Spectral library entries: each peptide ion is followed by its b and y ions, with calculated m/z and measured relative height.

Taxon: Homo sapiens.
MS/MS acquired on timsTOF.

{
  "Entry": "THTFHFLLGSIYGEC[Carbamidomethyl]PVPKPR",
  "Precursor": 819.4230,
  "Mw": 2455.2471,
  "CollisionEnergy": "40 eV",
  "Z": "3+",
  "moz": [272.172, 340.162, 386.182, 400.267, 427.239, 487.230, 497.319, 520.271, 527.777, 571.293, 596.388, 601.803, 624.289, 627.835, 693.441, 709.367, 730.372, 771.357, 786.914, 802.399, 853.471, 884.441, 982.514, 985.519, 997.525, 1039.535, 1141.575, 1141.579, 1202.599, 1254.663],
  "relInt": [39, 29, 55, 23, 38, 33, 100, 61, 31, 41, 22, 46, 36, 37, 15, 46, 18, 29, 39, 35, 45, 32, 12, 26, 25, 11, 10, 4, 21, 29],
  "assignment": ["y(2)", "b(3)", "b(6)^2", "y(3)", "y(7)^2", "b(4)", "y(4)", "y(9)^2", "b(9)^2", "b(10)^2", "y(5)", "y(10)^2", "b(5)", "b(11)^2", "y(6)", "b(12)^2", "y(13)^2", "b(6)", "y(14)^2", "b(14)^2", "y(7)", "b(7)", "y(8)", "y(17)^2", "b(8)", "y(9)", "b(20)^2", "b(10)", "y(10)", "b(11)"]
}

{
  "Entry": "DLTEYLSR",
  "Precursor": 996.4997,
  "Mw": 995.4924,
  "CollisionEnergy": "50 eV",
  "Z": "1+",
  "moz": [375.235, 538.298, 622.272, 735.356, 822.388, 881.473],
  "relInt": [80, 94, 62, 81, 52, 100],
  "assignment": ["y(3)", "y(4)", "b(5)", "b(6)", "b(7)", "y(7)"]
}

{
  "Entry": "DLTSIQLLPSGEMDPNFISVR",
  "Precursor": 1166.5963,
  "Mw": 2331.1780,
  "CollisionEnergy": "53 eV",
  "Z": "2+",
  "moz": [361.219, 474.303, 530.282, 658.341, 735.415, 771.425, 832.468, 884.509, 947.495, 1078.535, 1351.631, 1448.684],
  "relInt": [77, 76, 62, 46, 29, 44, 54, 100, 70, 34, 41, 65],
  "assignment": ["y(3)", "y(4)", "b(5)", "b(6)", "y(6)", "b(7)", "y(7)", "b(8)", "y(8)", "y(9)", "y(12)", "y(13)"]
}

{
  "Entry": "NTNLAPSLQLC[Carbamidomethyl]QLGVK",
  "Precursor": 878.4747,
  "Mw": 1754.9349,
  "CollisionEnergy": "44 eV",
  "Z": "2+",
  "moz": [330.141, 416.287, 443.225, 514.262, 704.376, 811.431, 817.460, 939.489, 945.519, 1058.603, 1242.688, 1313.725, 1426.809],
  "relInt": [97, 63, 64, 100, 29, 25, 51, 15, 43, 44, 33, 29, 26],
  "assignment": ["b(3)", "y(4)", "b(4)", "b(5)", "y(6)", "b(8)", "y(7)", "b(9)", "y(8)", "y(9)", "y(11)", "y(12)", "y(13)"]
}

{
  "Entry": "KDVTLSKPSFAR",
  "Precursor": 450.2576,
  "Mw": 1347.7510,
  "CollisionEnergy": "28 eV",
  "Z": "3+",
  "moz": [289.158, 343.198, 353.206, 393.224, 444.245, 453.264, 480.257, 553.322, 557.329, 577.309, 610.835, 644.361, 705.404, 792.436, 905.520, 1006.568],
  "relInt": [16, 7, 2, 17, 7, 16, 26, 30, 3, 100, 5, 23, 14, 21, 26, 18],
  "assignment": ["y(5)^2", "b(3)", "y(6)^2", "y(3)", "b(4)", "y(8)^2", "y(4)", "y(10)^2", "b(5)", "y(5)", "y(11)^2", "b(6)", "y(6)", "y(7)", "y(8)", "y(9)"]
}